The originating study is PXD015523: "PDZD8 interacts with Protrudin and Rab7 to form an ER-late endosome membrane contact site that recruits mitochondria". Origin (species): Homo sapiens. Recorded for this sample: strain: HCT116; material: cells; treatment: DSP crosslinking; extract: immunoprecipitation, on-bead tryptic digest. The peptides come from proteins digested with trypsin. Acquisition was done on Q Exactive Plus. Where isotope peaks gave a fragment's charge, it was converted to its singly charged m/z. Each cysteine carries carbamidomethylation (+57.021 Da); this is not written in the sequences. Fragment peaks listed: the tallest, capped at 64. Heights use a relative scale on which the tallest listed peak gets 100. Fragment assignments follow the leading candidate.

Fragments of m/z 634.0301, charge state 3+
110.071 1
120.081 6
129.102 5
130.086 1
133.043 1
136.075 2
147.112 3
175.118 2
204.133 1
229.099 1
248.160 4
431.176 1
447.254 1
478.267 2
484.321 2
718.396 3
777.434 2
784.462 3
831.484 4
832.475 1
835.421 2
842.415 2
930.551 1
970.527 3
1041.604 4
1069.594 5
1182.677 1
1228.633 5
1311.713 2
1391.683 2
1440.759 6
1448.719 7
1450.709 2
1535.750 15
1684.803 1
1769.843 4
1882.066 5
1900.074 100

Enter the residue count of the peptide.
A total of 17 residues.

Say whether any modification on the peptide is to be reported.
No, none to report.

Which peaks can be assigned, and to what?
129.10 y1-H2O+
130.09 y1-NH3+
147.11 y1+
248.16 y2+
484.32 b4+
718.40 y6+
777.43 b14++
784.46 b7+
831.48 y7+
930.55 y8+
970.53 b9+
1041.60 a10+
1069.59 b10+
1182.68 b11+
1311.71 b12+
1440.76 b13+
1900.07 p+

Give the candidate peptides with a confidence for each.
1. TRLIKGDGEVLEEIVTK [99%]

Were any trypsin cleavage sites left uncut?
n = 2; after R2 and K5.

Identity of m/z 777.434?
Ion: b14++. m/z: 777.434. Corresponds to the first 14 residues (TRLIKGDGEVLEEI), charge 2+.

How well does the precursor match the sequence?
The error is +0.4 ppm relative to the theoretical m/z of 634.0298.